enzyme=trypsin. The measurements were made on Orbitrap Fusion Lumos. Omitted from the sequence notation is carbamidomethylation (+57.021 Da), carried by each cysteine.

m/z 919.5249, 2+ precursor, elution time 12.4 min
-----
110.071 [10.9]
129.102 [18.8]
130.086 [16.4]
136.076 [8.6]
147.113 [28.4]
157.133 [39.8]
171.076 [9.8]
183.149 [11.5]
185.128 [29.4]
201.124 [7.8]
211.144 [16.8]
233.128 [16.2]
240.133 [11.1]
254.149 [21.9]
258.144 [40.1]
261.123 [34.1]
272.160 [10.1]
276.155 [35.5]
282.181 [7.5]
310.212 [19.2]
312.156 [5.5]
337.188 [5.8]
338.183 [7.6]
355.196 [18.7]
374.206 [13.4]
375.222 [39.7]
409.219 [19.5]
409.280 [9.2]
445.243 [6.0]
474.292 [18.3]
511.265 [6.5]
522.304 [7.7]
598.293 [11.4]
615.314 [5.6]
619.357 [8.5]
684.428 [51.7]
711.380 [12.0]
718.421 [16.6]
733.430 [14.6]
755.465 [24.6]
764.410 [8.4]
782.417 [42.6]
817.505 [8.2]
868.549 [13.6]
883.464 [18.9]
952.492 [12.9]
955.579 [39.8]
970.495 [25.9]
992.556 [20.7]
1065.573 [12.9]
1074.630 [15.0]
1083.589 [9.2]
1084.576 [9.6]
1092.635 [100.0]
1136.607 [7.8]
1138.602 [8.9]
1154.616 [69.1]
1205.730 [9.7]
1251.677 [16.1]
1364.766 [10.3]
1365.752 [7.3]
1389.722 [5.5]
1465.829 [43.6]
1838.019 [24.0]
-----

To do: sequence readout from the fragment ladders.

Converting the precursor at m/z 919.5249 (2+) to neutral mass gives 1837.035 Da.

y series | from C-terminus | start H2O + H+ (19.018):
y1 147.113: +128.095 = K
y2 276.155: +129.042 = E
y3 375.222: +99.067 = V
y4 474.292: +99.070 = V
y6 684.428: +210.136 = possibly L/I + P (order not shown)
y7 755.465: +71.037 = A
y8 868.549: +113.084 = L/I
y9 955.579: +87.030 = S
y10 1092.635: +137.056 = H
y11 1205.730: +113.095 = L/I
y13 1465.829: +260.099 = possibly E + M, or P + Y (order not shown)
MH+ minus the last y ion: 372.21 = residues left unassigned

b ions: N-terminus first, starting mass one proton (1.007):
b2 185.128: +184.121 = possibly A + L/I (order not shown)
b3 272.160: +87.032 = S
b 883.464: +611.304 = residues left unassigned
b 970.495: +87.031 = S
b 1083.589: +113.094 = L/I
b 1154.616: +71.027 = A
b 1251.677: +97.061 = P
b 1364.766: +113.089 = L/I

Given the precursor mass, the b ion at 272.160 and the y ion at 1465.829 break bonds that are 101.06 apart: T

These singly charged ions give only part of the sequence: <184.121>ST<260.099>LHSLAPLVVEK. Each L may be isoleucine.

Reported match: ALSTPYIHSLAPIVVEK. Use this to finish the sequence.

AL accounts for the 184.121 gap (calc. 184.121).
PY accounts for the 260.099 gap (calc. 260.116).
Calculated mass 1837.035 Da; observed 1837.035 Da.

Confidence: 0.99
Ions assigned: 110.07 = immonium H, 129.10 = y1-H2O+, 130.09 = y1-NH3+, 136.08 = immonium Y, 147.11 = y1+, 157.13 = a2+, 183.15 = int PI-CO, 185.13 = b2+, 201.12 = int LS, 211.14 = int PI, 233.13 = int PY-CO, 254.15 = b3-H2O+, 258.14 = y2-H2O+, 261.12 = int PY, 272.16 = b3+, 276.16 = y2+, 282.18 = int LAP, 310.21 = int PIV, 338.18 = int IHS, 355.20 = b4-H2O+, 374.21 = int PYI, 375.22 = y3+, 409.22 = int HSLA, 409.28 = int PIVV, 474.29 = y4+, 511.27 = int PYIH, 598.29 = int PYIHS, 615.31 = b6-H2O+, 684.43 = y6+, 711.38 = int PYIHSL, 733.43 = y13++, 755.47 = y7+, 868.55 = y8+, 883.46 = b8+, 952.49 = b9-H2O+, 955.58 = y9+, 970.50 = b9+, 1065.57 = b10-H2O+, 1074.63 = y10-H2O+, 1083.59 = b10+, 1092.64 = y10+, 1136.61 = b11-H2O+, 1154.62 = b11+, 1205.73 = y11+, 1251.68 = b12+, 1364.77 = b13+, 1465.83 = y13+